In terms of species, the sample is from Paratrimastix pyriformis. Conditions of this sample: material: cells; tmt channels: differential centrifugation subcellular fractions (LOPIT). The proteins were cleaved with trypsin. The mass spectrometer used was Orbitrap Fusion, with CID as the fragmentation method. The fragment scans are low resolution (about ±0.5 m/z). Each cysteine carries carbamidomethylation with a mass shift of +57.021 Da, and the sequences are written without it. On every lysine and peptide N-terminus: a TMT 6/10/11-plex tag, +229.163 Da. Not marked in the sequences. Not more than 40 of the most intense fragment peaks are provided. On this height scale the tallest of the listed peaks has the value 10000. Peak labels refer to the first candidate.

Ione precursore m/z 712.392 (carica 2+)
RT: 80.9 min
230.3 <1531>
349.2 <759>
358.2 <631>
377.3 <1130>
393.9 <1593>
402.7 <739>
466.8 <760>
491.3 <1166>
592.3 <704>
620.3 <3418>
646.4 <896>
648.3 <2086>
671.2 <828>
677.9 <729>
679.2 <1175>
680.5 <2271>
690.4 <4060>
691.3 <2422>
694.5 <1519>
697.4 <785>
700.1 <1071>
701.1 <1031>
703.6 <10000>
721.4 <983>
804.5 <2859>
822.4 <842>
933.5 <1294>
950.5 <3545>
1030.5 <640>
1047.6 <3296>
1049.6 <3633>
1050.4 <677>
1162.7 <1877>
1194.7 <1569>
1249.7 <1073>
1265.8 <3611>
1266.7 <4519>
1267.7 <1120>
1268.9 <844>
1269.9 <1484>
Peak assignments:
- b7, 1049.6
- b6, 950.5
- b3, 620.3
- y9, 1047.6
- y7, 804.5
- b8, 1162.7
- y7-H2O²⁺, 393.9
- y8, 933.5
- b2, 491.3
- b1, 377.3
- b9, 1249.7
- b4, 721.4
- b5, 822.4
- a1, 349.2
- y7²⁺, 402.7
- a3, 592.3
- b7 isotope, 1050.4
- y9-NH3, 1030.5
- y3-NH3, 358.2
Best candidate: FNETTQVLSR
Posterior probability: 99%
Chemical formula: C59[13C]4H103N16[15N]O20
Explained intensity: 41%
Bond coverage: 9 of 9
Source protein: ADP-ribosylation factor (PAPYR_10633, A0ABQ8U7B7)